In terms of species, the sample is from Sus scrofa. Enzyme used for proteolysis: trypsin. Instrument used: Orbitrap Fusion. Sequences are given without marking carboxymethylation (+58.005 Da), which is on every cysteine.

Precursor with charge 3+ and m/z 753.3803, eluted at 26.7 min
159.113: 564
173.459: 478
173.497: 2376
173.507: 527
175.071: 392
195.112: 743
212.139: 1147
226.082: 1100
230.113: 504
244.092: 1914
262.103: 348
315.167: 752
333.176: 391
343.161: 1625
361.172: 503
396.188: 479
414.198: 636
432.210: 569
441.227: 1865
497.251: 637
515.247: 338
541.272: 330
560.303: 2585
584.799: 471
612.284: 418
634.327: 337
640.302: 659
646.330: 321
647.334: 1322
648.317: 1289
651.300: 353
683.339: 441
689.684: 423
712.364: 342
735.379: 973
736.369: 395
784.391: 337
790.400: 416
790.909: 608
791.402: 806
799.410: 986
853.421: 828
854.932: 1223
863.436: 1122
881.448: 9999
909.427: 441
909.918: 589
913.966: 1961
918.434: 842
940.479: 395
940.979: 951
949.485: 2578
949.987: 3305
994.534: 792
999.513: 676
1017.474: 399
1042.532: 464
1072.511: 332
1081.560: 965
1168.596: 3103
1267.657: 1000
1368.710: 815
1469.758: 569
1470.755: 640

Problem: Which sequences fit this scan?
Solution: SSSVATQQTTVSSIPSHPSTAGK
Reliability: very strong

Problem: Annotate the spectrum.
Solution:
881.448	y9
949.987	y19++ isotope
1168.596	y12
560.303	y6
949.485	y19++
913.966	y18++
244.092	b3-H2O
441.227	y9++
343.161	b4-H2O
854.932	y17-NH3++
863.436	y17++
1267.657	y13
799.410	y16++
735.379	y15++
1081.560	y11
940.979	y19-NH3++
1368.710	y14
994.534	y10
1470.755	y15 isotope
414.198	b5-H2O
790.909	y16-NH3++
432.210	b5
1469.758	y15
230.113	internal TQ
361.172	b4
584.799	y12++
1042.532	y21++
790.400	y16-H2O++
940.479	y19-H2O++
175.071	b2
333.176	a4
262.103	b3
515.247	b6-H2O
784.391	y8
634.327	y13++
1072.511	b11-H2O